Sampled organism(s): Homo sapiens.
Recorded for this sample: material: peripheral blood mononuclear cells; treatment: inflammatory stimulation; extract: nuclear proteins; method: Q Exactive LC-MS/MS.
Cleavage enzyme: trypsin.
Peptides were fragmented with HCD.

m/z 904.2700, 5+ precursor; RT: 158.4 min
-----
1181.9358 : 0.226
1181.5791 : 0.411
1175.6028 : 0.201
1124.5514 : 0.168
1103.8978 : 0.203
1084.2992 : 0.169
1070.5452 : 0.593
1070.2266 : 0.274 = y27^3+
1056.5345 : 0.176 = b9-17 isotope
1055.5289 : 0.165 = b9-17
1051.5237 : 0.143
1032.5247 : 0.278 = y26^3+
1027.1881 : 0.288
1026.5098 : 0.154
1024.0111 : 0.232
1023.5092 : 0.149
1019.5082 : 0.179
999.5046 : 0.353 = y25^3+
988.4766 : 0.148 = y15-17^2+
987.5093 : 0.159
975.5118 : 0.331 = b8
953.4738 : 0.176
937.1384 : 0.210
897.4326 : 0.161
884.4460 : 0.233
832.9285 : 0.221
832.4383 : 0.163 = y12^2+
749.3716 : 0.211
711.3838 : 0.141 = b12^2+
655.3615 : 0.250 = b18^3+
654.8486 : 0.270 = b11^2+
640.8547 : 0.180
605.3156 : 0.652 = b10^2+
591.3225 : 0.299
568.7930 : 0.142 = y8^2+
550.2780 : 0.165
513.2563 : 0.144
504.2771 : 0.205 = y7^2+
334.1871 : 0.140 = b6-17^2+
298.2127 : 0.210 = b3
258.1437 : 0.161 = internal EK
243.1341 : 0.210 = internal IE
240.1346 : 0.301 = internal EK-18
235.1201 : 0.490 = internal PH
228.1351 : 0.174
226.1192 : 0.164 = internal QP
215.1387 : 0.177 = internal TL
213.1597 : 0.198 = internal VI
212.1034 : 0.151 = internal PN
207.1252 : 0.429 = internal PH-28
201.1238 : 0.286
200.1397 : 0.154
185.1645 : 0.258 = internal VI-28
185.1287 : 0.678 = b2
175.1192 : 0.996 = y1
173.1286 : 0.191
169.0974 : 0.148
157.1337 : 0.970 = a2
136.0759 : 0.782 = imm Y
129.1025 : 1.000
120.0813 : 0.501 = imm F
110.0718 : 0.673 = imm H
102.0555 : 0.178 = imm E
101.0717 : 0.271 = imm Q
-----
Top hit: AIIEKEYQPHVIVSTTGPNPFTTLTDRELEEYRREVER via the M+1 peak
Confidence in the match: 90%
Close rivals: none close
PTMs: none | Intensity explained: 61% | Species: Homo sapiens | Observed mass: 4516.314 Da (M+1 peak)